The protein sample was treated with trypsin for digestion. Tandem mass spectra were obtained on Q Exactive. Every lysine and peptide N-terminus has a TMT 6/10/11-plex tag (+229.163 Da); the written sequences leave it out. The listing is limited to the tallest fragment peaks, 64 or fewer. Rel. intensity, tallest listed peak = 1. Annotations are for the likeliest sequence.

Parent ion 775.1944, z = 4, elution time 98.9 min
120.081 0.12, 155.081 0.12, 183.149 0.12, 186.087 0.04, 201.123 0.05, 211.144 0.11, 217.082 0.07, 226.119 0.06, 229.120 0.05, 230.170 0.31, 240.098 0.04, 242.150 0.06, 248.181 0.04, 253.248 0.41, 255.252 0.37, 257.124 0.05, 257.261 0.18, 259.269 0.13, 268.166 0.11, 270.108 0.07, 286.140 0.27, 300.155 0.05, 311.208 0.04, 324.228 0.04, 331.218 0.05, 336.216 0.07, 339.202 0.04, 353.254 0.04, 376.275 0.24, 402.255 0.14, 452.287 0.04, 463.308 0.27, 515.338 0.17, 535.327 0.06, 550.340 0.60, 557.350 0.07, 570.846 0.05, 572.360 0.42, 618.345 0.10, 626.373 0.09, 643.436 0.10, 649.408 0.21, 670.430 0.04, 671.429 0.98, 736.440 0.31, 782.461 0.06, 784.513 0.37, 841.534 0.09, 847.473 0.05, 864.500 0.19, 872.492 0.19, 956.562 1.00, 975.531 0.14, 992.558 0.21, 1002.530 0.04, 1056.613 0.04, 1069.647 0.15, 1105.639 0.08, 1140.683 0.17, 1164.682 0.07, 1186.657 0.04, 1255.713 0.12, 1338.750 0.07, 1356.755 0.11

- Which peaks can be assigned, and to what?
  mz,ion
376.275,y1 +K
463.308,y2 +S
550.340,y3 +S
649.408,y4 +V
736.440,y5 +S
864.500,y6 +Q
992.558,y7 +Q
1105.639,y8 +I
331.218,b1 +T
402.255,b2 +A
515.338,b3 +I
572.360,b4 +G
671.429,b5 +V
784.513,b6 +L
841.534,b7 +G
956.562,b8 +D
1069.647,b9 +L
1140.683,b10 +A
1255.713,b11 +D
1356.755,b12 +T
847.473,y6-NH3
975.531,y7-NH3
1338.750,b12-H2O
643.436,a5
155.081,int GP
183.149,int PL-CO
186.087,int GGA
201.123,int DL-CO
211.144,int PL
217.082,int DT
226.119,int AGP
229.120,int DL
242.150,int IQ
257.124,int QQ
268.166,int GPL
286.140,int LGD
300.155,int DLA
324.228,int PLI
339.202,int AGPL
452.287,int PLIQ
230.170,tag ion

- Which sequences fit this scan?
  TAIGVLGDLADTLGGAAGPLIQQSVSSK
Probability: 99%

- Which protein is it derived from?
  Importin subunit beta-1 (KIW84_070679, A0A9D4ZUS0, Pisum sativum), residues 812 to 839.